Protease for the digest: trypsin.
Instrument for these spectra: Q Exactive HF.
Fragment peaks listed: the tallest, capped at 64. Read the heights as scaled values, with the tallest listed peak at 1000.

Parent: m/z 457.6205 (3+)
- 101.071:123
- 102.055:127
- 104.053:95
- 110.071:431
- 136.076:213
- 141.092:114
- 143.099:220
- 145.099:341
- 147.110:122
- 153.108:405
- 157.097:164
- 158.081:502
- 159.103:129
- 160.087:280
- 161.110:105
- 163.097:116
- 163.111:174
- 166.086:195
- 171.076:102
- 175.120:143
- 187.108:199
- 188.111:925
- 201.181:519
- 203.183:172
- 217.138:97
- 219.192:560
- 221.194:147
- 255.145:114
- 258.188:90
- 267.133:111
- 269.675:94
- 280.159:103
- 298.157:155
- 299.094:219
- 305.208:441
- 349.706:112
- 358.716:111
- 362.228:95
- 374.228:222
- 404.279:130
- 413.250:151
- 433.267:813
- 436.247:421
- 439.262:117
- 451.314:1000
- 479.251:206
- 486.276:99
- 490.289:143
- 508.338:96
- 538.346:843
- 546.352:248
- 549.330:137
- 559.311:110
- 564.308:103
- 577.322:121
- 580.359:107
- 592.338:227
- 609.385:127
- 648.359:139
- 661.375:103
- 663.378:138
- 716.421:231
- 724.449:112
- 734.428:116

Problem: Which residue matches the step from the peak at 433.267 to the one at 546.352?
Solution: The difference is 113.085, which corresponds to leucine or isoleucine (L/I), residue mass 113.084.

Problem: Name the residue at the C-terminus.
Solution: Lysine (K)

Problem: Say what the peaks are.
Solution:
imm Q	101.071
y2²⁺	269.675
whole tag	305.208
y5²⁺	413.250
b1	433.267
y1	451.314
y2	538.346
b2	546.352
b4-H2O	716.421
y4	724.449
b4	734.428

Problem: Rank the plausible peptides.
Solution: [+304.2054]-QLTSVSK[+304.2054], probability 0.99

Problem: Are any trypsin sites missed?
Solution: There are none.

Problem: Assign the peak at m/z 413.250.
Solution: The m/z 413.250 peak is y5²⁺, meaning the last 5 residues (TSVSK), charge 2+.

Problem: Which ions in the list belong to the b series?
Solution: b1, b2 and b4.

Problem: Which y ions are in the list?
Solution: y1, y2, y4 and y5.